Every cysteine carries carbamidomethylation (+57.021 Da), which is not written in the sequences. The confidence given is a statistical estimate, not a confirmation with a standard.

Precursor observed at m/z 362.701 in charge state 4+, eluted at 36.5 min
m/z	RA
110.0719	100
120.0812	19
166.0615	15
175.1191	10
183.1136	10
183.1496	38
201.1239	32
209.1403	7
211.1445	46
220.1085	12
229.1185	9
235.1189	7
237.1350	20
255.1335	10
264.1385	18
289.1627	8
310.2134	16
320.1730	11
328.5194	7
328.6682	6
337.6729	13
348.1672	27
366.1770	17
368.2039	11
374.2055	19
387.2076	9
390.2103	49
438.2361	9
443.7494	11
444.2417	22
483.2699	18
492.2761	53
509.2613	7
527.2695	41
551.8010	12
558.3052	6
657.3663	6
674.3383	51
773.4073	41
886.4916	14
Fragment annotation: 175.12 = y1+, 289.16 = y2+, 390.21 = y3+, 527.27 = y4+, 264.14 = y4++, 674.34 = y5+, 337.67 = y5++, 773.41 = y6+, 387.21 = y6++, 886.49 = y7+, 443.75 = y7++, 492.28 = y8++, 328.52 = y8+++, 374.21 = y9+++, 229.12 = b2+, 509.26 = y4-H2O+, 255.13 = y4-H2O++, 328.67 = y5-H2O++, 483.27 = y8-H2O++, 551.80 = y9-H2O++, 201.12 = a2+, 183.15 = int PL-CO, 209.14 = int VH-CO, 211.14 = int PL, 235.12 = int HP, 237.14 = int VH, 310.21 = int PLV, 348.17 = int EVH-H2O, 366.18 = int EVH, 110.07 = immonium H, 120.08 = immonium F
Candidates, best first:
1. VEVHPLVFHTNR - 99%
PTMs: none
Chemical formula: C66H102N20O17
Share of listed intensity explained: 88%
Taxon: Homo sapiens
Neutral mass: 1446.775 Da
Residues whose order the peaks leave open: V1-E2

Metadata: The sample is from Homo sapiens. The fragments were produced by HCD.